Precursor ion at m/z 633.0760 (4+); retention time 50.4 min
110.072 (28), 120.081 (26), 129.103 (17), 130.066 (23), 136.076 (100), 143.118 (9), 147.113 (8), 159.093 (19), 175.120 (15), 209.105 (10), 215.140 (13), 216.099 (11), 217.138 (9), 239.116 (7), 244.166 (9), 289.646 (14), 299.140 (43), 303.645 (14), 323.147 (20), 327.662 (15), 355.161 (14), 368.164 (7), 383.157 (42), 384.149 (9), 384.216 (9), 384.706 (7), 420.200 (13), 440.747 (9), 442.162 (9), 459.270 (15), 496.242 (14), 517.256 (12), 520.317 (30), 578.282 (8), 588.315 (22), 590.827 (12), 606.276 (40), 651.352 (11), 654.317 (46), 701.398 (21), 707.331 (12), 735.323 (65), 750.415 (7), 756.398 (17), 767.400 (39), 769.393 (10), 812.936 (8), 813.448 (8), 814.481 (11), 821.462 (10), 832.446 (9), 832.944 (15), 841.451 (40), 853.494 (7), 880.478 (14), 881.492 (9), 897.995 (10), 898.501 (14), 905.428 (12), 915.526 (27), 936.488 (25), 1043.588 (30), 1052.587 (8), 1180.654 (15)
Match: HAGGPWELGLTETHQTLIENGLR 99%
Explained intensity: 47%; Bond coverage: 16 of 22; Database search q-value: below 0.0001; Measured neutral mass: 2528.275 Da
Marked peaks:
175.12	y1
459.27	y4
588.32	y5
701.40	y6
814.48	y7
915.53	y8
1043.59	y9
1180.65	y10
590.83	y10^2
756.40	y13^2
812.94	y14^2
841.45	y15^2
898.00	y16^2
209.11	b2
323.15	b4
420.20	b5
606.28	b6
303.65	b6^2
735.32	b7
368.16	b7^2
905.43	b9
496.24	b14^3
898.50	y8-NH3
832.45	y15-H2O^2
832.94	y15-NH3^2
578.28	a6
707.33	a7
215.14	int LT
239.12	int TH
110.07	H immonium
159.09	W immonium

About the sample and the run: Cleavage enzyme: trypsin. Peptide fragmentation: HCD.